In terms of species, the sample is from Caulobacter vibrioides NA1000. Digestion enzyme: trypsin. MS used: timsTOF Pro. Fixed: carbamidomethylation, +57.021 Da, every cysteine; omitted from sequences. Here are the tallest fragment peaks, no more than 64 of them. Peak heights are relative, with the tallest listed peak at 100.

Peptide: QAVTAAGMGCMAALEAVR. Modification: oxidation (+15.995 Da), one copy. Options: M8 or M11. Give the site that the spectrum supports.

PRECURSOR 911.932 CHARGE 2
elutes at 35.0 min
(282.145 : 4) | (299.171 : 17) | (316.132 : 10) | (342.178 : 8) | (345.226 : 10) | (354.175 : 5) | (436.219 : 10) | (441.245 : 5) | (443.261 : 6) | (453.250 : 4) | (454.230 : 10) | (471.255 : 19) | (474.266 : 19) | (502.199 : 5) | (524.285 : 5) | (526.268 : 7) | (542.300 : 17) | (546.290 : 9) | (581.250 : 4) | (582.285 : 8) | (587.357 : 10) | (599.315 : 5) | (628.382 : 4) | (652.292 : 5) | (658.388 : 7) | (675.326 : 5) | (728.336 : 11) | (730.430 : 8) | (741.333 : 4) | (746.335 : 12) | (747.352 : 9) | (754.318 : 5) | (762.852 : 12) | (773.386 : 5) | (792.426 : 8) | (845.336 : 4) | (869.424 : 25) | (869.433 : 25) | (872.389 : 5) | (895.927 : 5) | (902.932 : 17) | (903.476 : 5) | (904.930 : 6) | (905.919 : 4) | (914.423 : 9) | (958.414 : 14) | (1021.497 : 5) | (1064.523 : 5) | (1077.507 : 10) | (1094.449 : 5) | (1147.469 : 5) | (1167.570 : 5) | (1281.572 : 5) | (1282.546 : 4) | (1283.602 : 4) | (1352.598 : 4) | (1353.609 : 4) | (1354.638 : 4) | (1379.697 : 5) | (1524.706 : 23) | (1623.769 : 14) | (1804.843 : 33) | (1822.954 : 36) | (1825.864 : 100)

Compatible with b8 at 746.335 and y10 at 1077.507: M8. Not compatible: M11. Site: M8. Peptide: QAVTAAGM[+15.9949]GCMAALEAVR.

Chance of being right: 0.98
Identified fragments: 282.15 -> b3-NH3, 299.17 -> b3, 345.23 -> y3, 443.26 -> a5, 453.25 -> b5-H2O, 454.23 -> b5-NH3, 471.26 -> b5, 474.27 -> y4, 524.29 -> b6-H2O, 542.30 -> b6, 582.29 -> b7-NH3, 587.36 -> y5, 599.32 -> b7, 658.39 -> y6, 728.34 -> b8-H2O, 746.34 -> b8, 762.85 -> y15^2+, 902.93 -> precursor-H2O^2+, 1077.51 -> y10, 1094.45 -> b11, 1147.47 -> b12-H2O, 1281.57 -> y12, 1352.60 -> y13, 1353.61 -> y13 13C, 1524.71 -> y15, 1623.77 -> y16